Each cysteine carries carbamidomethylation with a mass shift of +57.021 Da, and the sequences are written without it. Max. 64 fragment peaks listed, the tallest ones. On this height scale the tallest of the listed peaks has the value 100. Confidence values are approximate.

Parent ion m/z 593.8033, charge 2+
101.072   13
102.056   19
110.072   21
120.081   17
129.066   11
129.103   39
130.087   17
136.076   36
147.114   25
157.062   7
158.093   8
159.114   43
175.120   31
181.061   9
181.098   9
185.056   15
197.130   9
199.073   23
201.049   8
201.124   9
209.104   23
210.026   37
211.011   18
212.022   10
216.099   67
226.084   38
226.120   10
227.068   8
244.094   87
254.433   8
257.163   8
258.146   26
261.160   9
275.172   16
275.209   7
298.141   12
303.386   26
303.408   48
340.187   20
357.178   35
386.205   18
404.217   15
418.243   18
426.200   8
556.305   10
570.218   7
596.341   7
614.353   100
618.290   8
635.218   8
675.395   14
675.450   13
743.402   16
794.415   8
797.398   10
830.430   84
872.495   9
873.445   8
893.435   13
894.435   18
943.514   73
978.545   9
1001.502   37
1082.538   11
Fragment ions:
- 147.114: y(1) +K
- 275.172: y(2) +Q
- 404.217: y(3) +E
- 614.353: y(5) +PL
- 743.402: y(6) +E
- 830.430: y(7) +S
- 943.514: y(8) +L
- 244.094: b(2) +NE
- 357.178: b(3) +L
- 129.103: y(1)-H2O
- 130.087: y(1)-NH3
- 257.163: y(2)-H2O
- 258.146: y(2)-NH3
- 386.205: y(3)-H2O
- 596.341: y(5)-H2O
- 226.084: b(2)-H2O
- 227.068: b(2)-NH3
- 426.200: b(4)-H2O
- 216.099: a(2)
- 201.124: internal-LS
- 340.187: internal-EPL
- 101.072: imm(Q)
- 102.056: imm(E)
First choice: NELSEPLEQK - 0.99
Modified residues: none; Molecular formula: C50H83N13O20; Calculated mass: 1185.5877 Da; Mass error: +3.6 ppm; Matched intensity: 53%; Bond coverage: 7 of 9; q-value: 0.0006; Source protein: Probable malonyl-CoA-acyl carrier protein transacylase, mitochondrial (beg, Q8T3L6); Protein positions: 48-57; Observed mass: 1185.592 Da; Peptide ends: one end was not made by the enzyme

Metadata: Source organism: Drosophila melanogaster. Digestion protease: trypsin. Fragmentation: HCD.